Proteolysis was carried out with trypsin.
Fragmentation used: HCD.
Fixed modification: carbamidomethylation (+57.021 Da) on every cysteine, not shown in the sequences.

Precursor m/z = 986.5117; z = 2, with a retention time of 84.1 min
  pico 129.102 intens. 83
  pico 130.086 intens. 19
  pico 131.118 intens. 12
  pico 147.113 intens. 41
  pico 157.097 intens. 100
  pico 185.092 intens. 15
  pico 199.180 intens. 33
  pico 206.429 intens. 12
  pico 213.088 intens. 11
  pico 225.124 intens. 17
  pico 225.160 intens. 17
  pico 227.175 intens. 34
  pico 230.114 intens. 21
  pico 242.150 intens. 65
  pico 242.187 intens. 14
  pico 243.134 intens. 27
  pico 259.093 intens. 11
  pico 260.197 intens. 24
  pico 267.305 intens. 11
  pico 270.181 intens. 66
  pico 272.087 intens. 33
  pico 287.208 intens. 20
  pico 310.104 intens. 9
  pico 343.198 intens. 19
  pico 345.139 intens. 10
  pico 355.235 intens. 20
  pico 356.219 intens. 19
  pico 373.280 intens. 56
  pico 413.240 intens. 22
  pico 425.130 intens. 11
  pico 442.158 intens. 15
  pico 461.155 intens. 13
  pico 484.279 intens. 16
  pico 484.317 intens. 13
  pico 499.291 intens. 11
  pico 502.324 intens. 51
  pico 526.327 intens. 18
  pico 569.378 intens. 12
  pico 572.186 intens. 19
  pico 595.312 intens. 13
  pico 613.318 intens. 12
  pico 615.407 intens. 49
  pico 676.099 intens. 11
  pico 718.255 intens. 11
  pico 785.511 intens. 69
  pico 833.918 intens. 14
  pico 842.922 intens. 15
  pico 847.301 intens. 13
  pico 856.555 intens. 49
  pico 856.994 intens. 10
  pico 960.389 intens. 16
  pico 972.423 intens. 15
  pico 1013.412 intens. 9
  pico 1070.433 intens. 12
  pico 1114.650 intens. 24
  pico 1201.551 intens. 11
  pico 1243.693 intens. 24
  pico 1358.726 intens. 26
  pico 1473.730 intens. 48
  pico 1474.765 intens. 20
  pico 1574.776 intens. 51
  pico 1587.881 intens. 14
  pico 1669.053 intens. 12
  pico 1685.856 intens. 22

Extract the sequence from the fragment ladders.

The precursor's neutral mass is 1971.009 Da, given m/z 986.5117 and charge 2+.

y ladder (C-terminus first), start = water + proton (19.018):
y1 147.113: +128.095 = K
y2 260.197: +113.084 = L/I
y3 373.280: +113.083 = L/I
y4 502.324: +129.044 = E
y5 615.407: +113.083 = L/I
y7 785.511: +170.104 = a gap that could be A + V, or G + L/I
y8 856.555: +71.044 = A
y10 1114.650: +258.095 = perhaps E + E
y11 1243.693: +129.043 = E
y12 1358.726: +115.033 = D
Delta (MH+ - last y): 613.29 = a stretch of undetermined residues

The b series is read from the N-terminus and starts from a proton (1.007):
b 157.097: +156.090 = a gap that could be R, or G + V
b 270.181: +113.084 = L/I
b 499.291: +229.110 = a gap that could be Q + T

From b 499.291, y 1358.726 and the neutral mass: 115.01 = D

From these steps alone: (156.090 Da)L(229.110 Da)DDE(258.095 Da)A(170.104 Da)LELLK. I and L are not distinguished.

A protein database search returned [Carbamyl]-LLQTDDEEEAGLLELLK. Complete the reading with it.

[Carbamyl]-L weighs 156.090, for the gap of 156.090.
QT weighs 229.106, for the gap of 229.110.
EE weighs 258.085, for the gap of 258.095.
GL weighs 170.106, for the gap of 170.104.
Whole peptide: calculated 1971.005 Da, measured 1971.009.

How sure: 0.99
What each peak is: 157.097: b1, 129.102: a1, 785.511: y7, 270.181: b2, 242.150: int. LQ, 373.280: y3, 502.324: y4, 1574.776: y14, 856.555: y8, 615.407: y5, 1473.730: y13, 147.113: y1, 227.175: int. LL, 199.180: int. LL-CO, 243.134: int. LE, 1358.726: y12, 1114.650: y10, 1243.693: y11, 260.197: y2, 413.240: int. GLLE, 230.114: int. QT, 355.235: int. AGLL, 343.198: int. LQT, 130.086: y1-NH3, 356.219: int. LLE, 225.124: int. LE-H2O, 842.922: y15-H2O 2+, 242.187: a2, 484.317: y4-H2O, 461.155: int. TDDE, 259.093: int. EE, 499.291: b4, 345.139: int. QTD